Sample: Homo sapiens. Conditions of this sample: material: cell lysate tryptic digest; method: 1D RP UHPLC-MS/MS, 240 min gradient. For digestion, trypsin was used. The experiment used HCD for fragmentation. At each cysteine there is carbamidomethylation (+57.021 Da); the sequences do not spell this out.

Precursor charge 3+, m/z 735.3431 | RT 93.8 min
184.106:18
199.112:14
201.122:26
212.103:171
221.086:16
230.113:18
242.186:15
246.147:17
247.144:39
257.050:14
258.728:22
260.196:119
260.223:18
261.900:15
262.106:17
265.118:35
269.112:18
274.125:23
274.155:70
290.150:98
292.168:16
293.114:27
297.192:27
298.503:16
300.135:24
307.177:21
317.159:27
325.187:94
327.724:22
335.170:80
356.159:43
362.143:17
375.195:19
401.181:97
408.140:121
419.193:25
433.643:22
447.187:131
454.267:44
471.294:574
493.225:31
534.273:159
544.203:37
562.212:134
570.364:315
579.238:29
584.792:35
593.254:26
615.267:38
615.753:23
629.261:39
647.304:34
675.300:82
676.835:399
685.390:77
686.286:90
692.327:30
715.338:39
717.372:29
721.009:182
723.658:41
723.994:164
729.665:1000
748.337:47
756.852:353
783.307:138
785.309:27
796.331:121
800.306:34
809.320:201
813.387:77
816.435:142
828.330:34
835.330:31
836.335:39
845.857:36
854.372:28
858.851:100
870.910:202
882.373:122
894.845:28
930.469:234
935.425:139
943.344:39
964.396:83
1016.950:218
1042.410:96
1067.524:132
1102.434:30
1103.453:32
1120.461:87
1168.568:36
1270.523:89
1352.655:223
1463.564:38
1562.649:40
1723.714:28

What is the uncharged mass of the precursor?
Computed: 2203.007 Da. Method: (m/z − 1.00728) × 3.

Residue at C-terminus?
Lysine, written K.

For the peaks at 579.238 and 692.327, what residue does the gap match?
The gap comes to 113.089. The residue that fits is leucine or isoleucine (L/I), residue mass 113.084.

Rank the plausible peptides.
1) (+43.01)-KYEDICPSTHNMDVPNIK (99%)

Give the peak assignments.
- y2, 260.196
- y4, 471.294
- y5, 570.364
- y6, 685.390
- y7, 816.435
- y8, 930.469
- y9, 1067.524
- y9 2+, 534.273
- y10, 1168.568
- y10 2+, 584.792
- y12, 1352.655
- y12 2+, 676.835
- y13 2+, 756.852
- y14 2+, 813.387
- y15 2+, 870.910
- y16 2+, 935.425
- y17 2+, 1016.950
- b2, 335.170
- b4, 579.238
- b5, 692.327
- y2-H2O, 242.186
- y4-NH3, 454.267
- y13-NH3 2+, 748.337
- b2-H2O, 317.159
- b3-NH3, 447.187
- b4-NH3, 562.212
- b5-NH3, 675.300
- b6-NH3, 835.330
- b9-NH3, 1120.461
- b10-NH3 2+, 629.261
- b11-NH3 2+, 686.286
- b13-NH3 2+, 809.320
- b14-NH3 2+, 858.851
- b16-NH3 2+, 964.396
- a2, 307.177
- prec-NH3 3+, 729.665
- internal PN-CO, 184.106
- internal PN, 212.103
- internal YE-CO, 265.118
- internal YE, 293.114
- internal PNI, 325.187
- internal YED, 408.140

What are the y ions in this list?
y2, y4, y5, y6, y7, y8, y9, y10, y12, y13, y14, y15, y16 and y17.

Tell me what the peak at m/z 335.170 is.
m/z 335.170 is identified as b2, representing the first 2 residues (KY), charge 1+.